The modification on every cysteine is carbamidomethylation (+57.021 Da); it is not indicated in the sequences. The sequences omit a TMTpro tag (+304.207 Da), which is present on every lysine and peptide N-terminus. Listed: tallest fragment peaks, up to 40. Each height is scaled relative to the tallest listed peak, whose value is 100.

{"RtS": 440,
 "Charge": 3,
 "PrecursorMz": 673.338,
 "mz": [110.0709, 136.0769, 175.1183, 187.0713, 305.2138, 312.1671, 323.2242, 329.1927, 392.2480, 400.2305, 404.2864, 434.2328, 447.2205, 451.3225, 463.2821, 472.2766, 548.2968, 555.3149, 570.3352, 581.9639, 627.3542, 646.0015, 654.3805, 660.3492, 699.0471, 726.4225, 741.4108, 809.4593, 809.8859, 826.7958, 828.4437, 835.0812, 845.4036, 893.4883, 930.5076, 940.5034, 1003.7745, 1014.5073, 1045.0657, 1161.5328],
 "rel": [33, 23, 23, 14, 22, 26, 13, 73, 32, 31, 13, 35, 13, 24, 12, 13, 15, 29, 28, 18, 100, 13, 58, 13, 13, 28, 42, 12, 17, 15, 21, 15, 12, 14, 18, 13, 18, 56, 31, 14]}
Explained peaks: y1 (175.1183), y3 (329.1927), y4 (400.2305), y6 (570.3352), y7 (627.3542), y8 (726.4225), b1 (392.2480), b2 (555.3149), b3 (654.3805), b4 (741.4108), b5 (828.4437), b7 (1014.5073), b8 (1161.5328), y3-NH3 (312.1671), y10-CH4SO (940.5034), int. GE (187.0713), Y immonium (136.0769), tag ion (305.2138)
Peptide call: SYVSSGEM(ox)MVGGLAPGR
ID confidence: 70%
Alternatives: SYVSSGEMM(ox)VGGLAPGR, 25%
Organism: Homo sapiens | Precursor neutral mass: 2016.992 Da

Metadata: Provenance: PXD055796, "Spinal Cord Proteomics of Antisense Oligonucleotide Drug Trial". The sample analysed here came from Homo sapiens. Sample conditions: run type: fraction series; material: spinal cord tissue; extract: high-pH reversed-phase peptide fraction; fraction: 86. Proteins were proteolysed with trypsin. Instrument and fragmentation method: Orbitrap Astral, HCD.